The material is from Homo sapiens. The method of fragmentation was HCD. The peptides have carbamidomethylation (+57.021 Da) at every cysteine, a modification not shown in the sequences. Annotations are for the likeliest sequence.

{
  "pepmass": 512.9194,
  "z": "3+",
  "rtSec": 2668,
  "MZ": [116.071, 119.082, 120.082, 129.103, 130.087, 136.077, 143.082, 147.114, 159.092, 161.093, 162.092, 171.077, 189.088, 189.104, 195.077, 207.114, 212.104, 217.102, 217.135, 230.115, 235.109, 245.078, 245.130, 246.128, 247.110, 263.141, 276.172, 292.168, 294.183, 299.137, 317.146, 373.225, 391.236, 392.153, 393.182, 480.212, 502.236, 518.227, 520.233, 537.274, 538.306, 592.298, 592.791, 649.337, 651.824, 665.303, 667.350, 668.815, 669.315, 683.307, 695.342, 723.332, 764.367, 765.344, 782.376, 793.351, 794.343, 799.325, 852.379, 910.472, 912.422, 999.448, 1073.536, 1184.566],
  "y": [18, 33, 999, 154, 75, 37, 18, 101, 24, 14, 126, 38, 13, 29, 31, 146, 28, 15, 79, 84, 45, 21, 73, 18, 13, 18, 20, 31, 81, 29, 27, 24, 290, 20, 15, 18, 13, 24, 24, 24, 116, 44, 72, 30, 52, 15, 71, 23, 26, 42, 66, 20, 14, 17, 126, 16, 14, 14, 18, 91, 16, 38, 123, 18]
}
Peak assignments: 120.082 = imm(F); 129.103 = y1-H2O; 130.087 = y1-NH3; 136.077 = imm(Y); 147.114 = y1; 161.093 = internal ST-CO; 171.077 = internal ST-H2O; 189.088 = internal ST; 207.114 = a2; 212.104 = internal TQ-H2O; 217.135 = internal FP-CO; 230.115 = internal TQ; 235.109 = b2; 245.078 = internal DE; 245.130 = internal FP; 276.172 = y2-H2O; 292.168 = internal YK; 294.183 = y2; 299.137 = internal STQ-H2O; 317.146 = internal STQ; 373.225 = y3-H2O; 391.236 = y3; 393.182 = internal TQY; 480.212 = internal STQY; 537.274 = y8(2+); 538.306 = y4; 592.298 = y9-H2O(2+); 592.791 = y9-NH3(2+); 649.337 = y5-H2O; 651.824 = y10(2+); 667.350 = y5; 695.342 = y11(2+); 764.367 = y6-H2O; 765.344 = y6-NH3; 782.376 = y6; 910.472 = y7; 999.448 = b8; 1073.536 = y8; 1184.566 = y9-NH3
Suggested sequence: FSTQYKDEFPFK
ID confidence: 99%
Modified residues: none
Error: +4.4 ppm
Organism: Homo sapiens
Stretches of unproven order: T3-Q4